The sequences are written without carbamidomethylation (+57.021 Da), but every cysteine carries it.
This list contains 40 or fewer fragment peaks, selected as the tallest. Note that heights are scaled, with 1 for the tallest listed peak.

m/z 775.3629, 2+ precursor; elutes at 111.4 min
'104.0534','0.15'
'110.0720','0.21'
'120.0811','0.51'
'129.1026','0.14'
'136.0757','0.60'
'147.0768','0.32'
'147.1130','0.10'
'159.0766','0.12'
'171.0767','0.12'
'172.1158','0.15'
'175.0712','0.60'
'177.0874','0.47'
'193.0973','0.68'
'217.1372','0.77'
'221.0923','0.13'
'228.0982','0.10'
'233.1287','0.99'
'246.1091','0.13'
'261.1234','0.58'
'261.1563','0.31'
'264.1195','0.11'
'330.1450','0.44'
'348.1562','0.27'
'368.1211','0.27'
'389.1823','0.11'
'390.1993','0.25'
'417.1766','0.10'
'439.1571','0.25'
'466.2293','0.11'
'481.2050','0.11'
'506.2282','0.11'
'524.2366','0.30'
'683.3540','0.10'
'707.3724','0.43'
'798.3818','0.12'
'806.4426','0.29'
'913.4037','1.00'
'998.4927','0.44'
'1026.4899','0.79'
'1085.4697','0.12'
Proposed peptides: {"IDFVAHDDIPYSSA": "probable, 90%"}
Modifications: none
Calculated monoisotopic mass: 1548.7096 Da
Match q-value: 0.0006
Neutral mass: 1548.711 Da
Cleavage: one end was not made by the enzyme
Order not shown by the fragments: I1-H6, P10-Y11, S13-A14
Ions assigned:
177.0874 → y2
264.1195 → y3
524.2366 → y5
683.3540 → b6
798.3818 → b7
913.4037 → b8
1026.4899 → b9
159.0766 → y2-H2O
246.1091 → y3-H2O
506.2282 → y5-H2O
998.4927 → a9
330.1450 → int PYS-H2O
348.1562 → int PYS
368.1211 → int HDD
439.1571 → int AHDD
481.2050 → int HDDI
110.0720 → H immonium
120.0811 → F immonium
136.0757 → Y immonium

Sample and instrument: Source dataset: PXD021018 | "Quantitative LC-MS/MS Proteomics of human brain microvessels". The analysed material came from Homo sapiens. Conditions of this sample: material: brain microvessels; extract: tryptic peptides (FASP). The peptides come from proteins digested with trypsin. MS instrument: Q Exactive HF | fragmentation: HCD.